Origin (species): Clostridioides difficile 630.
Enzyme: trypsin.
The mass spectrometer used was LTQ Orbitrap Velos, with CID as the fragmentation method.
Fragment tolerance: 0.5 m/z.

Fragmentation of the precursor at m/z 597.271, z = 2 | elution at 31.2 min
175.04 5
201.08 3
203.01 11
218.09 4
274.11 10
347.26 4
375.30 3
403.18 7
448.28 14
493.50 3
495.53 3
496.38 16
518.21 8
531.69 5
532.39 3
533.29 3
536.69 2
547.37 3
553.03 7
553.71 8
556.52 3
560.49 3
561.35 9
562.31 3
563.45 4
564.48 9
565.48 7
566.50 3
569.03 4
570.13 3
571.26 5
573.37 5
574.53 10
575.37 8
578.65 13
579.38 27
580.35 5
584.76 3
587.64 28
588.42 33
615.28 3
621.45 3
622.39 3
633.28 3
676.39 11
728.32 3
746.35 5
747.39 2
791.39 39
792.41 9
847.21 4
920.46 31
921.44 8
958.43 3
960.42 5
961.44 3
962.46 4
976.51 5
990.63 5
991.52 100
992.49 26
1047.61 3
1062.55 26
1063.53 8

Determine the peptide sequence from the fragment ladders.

Neutral mass 1192.527 Da (precursor m/z 597.271, 2+).

y-ion series, C-terminus onward, starting at 19.018 (water plus a proton):
y2 218.09: +199.07 = maybe A + K/Q; order not shown
y3 347.26: +129.17 = E
y4 448.28: +101.02 = T
y5 561.35: +113.07 = L/I
y6 676.39: +115.04 = D
y7 791.39: +115.00 = D
y8 920.46: +129.07 = E
y9 991.52: +71.06 = A
y10 1062.55: +71.03 = A
MH+ exceeds the last y ion by 130.98, corresponding to M

From the N-terminus, the b series, with one proton (1.007) as its origin:
b2 203.01: +202.00 = maybe A + M, or D + S, or T + T; order not shown
b3 274.11: +71.10 = A
b4 403.18: +129.07 = E
b5 518.21: +115.03 = D
b6 633.28: +115.07 = D
b7 746.35: +113.07 = L/I
b9 976.51: +230.16 = maybe D + D, or E + T, or M + V; order not shown
Subtract the last b ion from the whole peptide (MH+, less water): 199.01 = maybe A + K/Q; order not shown

These singly charged ions give only part of the sequence: MAAEDDLTE(199.07 Da). L is written for L/I.

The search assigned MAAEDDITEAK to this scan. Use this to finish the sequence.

AK accounts for the 199.07 gap (calc. 199.132).
Total: 1192.528 Da calculated, 1192.527 Da from the precursor.

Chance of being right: 0.99
Annotated peaks: 175.04 a2; 201.08 y2-NH3; 203.01 b2; 218.09 y2; 274.11 b3; 347.26 y3; 403.18 b4; 448.28 y4; 496.38 y9++; 518.21 b5; 561.35 y5; 562.31 y5 iso1; 588.42 p-H2O++; 615.28 b6-H2O; 633.28 b6; 676.39 y6; 728.32 b7-H2O; 746.35 b7; 747.39 b7 iso1; 791.39 y7; 792.41 y7 iso1; 920.46 y8; 921.44 y8 iso1; 958.43 b9-H2O; 976.51 b9; 991.52 y9; 992.49 y9 iso1; 1062.55 y10; 1063.53 y10 iso1